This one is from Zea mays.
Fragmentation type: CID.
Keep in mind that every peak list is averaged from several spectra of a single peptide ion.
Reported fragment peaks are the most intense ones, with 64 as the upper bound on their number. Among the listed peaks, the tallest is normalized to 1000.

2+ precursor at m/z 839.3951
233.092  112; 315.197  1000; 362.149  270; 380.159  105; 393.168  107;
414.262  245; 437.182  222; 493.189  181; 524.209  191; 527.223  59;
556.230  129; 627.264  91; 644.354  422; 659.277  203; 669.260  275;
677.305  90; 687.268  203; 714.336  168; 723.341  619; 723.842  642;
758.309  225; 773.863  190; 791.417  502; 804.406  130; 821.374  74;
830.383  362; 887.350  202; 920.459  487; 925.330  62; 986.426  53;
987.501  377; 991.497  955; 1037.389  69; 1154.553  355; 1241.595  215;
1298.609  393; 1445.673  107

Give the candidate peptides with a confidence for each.
1. MTFGSYAEFTEVPAK | 99%

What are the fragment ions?
b2 233.092
y3 315.197
b3-18 362.149
b3 380.159
TFGS internal 393.168
y4 414.262
b4 437.182
b5 524.209
y6 644.354
a6 659.277
b6-18 669.260
b6 687.268
y13-18^2+ 714.336
y13^2+ 723.341
y13^2+ isotope 723.842
b7 758.309
y14^2+ 773.863
y7 791.417
precursor-18^2+ 830.383
b8 887.350
y8 920.459
y9 991.497
y10 1154.553
y11 1241.595
y12 1298.609
y13 1445.673